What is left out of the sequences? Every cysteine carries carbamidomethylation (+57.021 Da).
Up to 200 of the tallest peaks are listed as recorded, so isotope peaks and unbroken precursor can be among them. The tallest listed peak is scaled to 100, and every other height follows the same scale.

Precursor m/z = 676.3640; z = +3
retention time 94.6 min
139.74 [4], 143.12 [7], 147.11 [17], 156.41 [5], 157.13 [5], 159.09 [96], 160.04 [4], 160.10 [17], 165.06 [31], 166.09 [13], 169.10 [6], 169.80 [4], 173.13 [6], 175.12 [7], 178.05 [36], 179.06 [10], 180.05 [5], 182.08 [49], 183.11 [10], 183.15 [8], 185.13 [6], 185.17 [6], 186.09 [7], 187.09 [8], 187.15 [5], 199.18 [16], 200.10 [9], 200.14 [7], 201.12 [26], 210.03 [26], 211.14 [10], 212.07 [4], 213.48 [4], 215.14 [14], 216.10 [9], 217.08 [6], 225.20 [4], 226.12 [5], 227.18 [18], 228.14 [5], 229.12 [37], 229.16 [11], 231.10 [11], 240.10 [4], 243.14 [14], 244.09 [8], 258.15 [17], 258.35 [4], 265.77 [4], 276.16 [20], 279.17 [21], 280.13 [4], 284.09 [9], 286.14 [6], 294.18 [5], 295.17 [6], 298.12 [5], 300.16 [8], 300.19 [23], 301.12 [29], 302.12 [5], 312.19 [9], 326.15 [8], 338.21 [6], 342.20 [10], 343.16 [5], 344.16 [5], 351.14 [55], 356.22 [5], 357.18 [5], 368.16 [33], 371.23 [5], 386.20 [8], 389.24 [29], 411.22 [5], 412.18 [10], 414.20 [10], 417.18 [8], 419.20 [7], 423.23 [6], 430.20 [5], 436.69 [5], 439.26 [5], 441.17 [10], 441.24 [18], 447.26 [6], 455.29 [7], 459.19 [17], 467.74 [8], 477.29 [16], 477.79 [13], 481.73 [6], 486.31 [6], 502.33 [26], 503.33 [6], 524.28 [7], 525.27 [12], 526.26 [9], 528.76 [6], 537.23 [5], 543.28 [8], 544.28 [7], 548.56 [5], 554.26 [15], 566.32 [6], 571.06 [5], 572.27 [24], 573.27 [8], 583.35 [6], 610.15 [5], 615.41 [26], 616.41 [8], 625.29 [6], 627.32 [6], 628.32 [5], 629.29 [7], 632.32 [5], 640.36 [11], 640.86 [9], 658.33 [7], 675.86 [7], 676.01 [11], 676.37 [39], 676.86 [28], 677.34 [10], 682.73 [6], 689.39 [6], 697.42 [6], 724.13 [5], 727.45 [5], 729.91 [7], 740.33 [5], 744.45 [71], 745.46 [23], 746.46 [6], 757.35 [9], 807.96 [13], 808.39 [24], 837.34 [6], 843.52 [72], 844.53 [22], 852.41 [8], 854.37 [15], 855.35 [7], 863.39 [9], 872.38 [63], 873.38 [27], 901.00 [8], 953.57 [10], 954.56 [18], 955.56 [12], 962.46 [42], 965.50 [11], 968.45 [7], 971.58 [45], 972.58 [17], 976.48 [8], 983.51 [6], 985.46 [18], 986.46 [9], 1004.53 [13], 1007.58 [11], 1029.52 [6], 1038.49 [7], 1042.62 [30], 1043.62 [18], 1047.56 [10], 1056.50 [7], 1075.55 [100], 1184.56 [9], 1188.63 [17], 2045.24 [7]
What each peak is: y1 = 147.11; b3 = 216.10; y2-H2O = 258.15; y2 = 276.16; internal DIG = 286.14; internal DLA = 300.16; internal GQD = 301.12; internal GQD M+1 = 302.12; b4-H2O = 326.15; internal ELL-H2O = 338.21; internal VEL = 342.20; b4 = 344.16; internal ELL = 356.22; internal QDI = 357.18; y3-H2O = 371.23; y3 = 389.24; internal QDIG = 414.20; b5-H2O = 441.17; internal VELL = 455.29; b5 = 459.19; y8-H2O++ = 477.29; y8-H2O++ M+1 = 477.79; y4 = 502.33; y4 M+1 = 503.33; a6 = 544.28; b6-H2O = 554.26; b6 = 572.27; b6 M+1 = 573.27; y5 = 615.41; y5 M+1 = 616.41; b7 = 629.29; parent+++ = 676.37; b8-NH3 = 740.33; y6 = 744.45; y6 M+1 = 745.46; y6 M+2 = 746.46; b8 = 757.35; y7 = 843.52; y7 M+1 = 844.53; b9-H2O = 854.37; b9-NH3 = 855.35; b9 = 872.38; b9 M+1 = 873.38; y8-H2O = 953.57; y8-NH3 = 954.56; y8-NH3 M+1 = 955.56; y8 = 971.58; y8 M+1 = 972.58; b10 = 985.46; b10 M+1 = 986.46; b11-H2O = 1038.49; y9 = 1042.62; y9 M+1 = 1043.62; b11 = 1056.50; b12 = 1184.56
Sequence: AGSQDIGQDLAQVELLIEK (0.99)
Calculated mass: 2026.0582 Da | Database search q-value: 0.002 | Termini: one end was not made by the enzyme

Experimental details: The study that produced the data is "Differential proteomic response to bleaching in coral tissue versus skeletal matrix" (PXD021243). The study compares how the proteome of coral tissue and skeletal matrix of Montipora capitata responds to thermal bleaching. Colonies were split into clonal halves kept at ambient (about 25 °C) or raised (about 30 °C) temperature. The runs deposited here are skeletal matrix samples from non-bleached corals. Conditions of this sample: organism: Montipora capitata; material: skeletal matrix; treatment: non-bleached. The peptides come from proteins digested with trypsin. Spectra from Q Exactive, fragmentation method HCD.